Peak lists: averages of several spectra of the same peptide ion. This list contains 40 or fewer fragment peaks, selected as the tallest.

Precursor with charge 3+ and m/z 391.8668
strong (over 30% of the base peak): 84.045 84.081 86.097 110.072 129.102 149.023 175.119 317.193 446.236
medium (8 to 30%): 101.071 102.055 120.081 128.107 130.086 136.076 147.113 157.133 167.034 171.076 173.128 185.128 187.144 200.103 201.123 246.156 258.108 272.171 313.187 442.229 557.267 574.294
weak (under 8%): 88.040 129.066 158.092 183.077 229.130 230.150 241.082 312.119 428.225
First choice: LAQEASQEAAR
Estimated confidence: high
Modifications: none
Calculated monoisotopic mass: 1172.5786 Da
Cleavages seen: 8 of 10
Source protein: Energy-dependent translational throttle protein EttA (ettA, P0A9W3)
Taxon: Escherichia coli
Order taken from the database: L1-A2, A5-S6
Annotation:
84.045 immonium E-H2O
86.097 immonium L/I
101.071 immonium Q
102.055 immonium E
157.133 a2
158.092 y1-NH3
175.119 y1
185.128 b2
229.130 y2-NH3
246.156 y2
313.187 b3
317.193 y3
428.225 y4-H2O
442.229 b4
446.236 y4
557.267 y5-NH3
574.294 y5

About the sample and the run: Biological source: Escherichia coli. Fragmentation = HCD.